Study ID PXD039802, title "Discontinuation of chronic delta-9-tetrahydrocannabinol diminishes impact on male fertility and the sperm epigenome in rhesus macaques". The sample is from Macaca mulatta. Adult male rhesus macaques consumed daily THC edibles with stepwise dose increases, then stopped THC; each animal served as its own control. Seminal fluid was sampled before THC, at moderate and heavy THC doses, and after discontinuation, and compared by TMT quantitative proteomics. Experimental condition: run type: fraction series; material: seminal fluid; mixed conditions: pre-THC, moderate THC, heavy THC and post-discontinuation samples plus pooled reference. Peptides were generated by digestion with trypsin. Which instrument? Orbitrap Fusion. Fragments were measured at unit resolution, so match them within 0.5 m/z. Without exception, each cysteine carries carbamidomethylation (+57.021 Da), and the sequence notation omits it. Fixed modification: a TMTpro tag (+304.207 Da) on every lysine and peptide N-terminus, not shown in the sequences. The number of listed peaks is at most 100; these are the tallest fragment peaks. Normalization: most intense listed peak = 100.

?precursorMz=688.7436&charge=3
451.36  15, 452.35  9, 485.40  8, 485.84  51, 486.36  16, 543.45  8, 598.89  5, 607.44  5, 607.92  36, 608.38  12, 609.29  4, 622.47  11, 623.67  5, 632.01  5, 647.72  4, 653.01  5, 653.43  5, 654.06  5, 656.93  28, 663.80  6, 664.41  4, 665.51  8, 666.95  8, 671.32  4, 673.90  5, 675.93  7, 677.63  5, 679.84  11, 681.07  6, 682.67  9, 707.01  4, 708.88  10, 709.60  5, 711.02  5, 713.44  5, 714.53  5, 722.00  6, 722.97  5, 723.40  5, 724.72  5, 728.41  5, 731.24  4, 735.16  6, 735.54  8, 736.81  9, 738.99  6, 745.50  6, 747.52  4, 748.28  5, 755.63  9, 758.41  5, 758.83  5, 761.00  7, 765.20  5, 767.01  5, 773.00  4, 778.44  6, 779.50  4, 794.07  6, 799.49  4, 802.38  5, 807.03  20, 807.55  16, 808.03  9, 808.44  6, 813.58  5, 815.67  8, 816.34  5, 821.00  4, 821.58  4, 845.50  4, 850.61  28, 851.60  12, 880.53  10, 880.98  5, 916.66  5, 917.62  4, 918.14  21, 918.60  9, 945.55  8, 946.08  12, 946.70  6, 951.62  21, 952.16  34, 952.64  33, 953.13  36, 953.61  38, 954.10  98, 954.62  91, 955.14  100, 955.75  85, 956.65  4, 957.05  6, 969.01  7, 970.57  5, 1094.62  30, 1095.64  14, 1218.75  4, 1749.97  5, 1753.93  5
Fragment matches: y1 +K at 451.36, y3 +SK at 970.57, y3^2+ at 485.84, y5^2+ +ED at 607.92, y6^2+ +D at 665.51, y7^2+ +L at 722.00, y9^2+ +GL at 807.03, b3 +FGL at 622.47, b4 +L at 735.54, b5 +D at 850.61, b7 +ED at 1094.62, y3-17 at 953.61, b3 isotope at 623.67, b5 isotope at 851.60, b7 isotope at 1095.64
Assignment: FGLLDEDSKK 0.99
Formula: C75[13C]21H157N15[15N]6O27
Intensity explained: 22%
Protein's organism: Macaca mulatta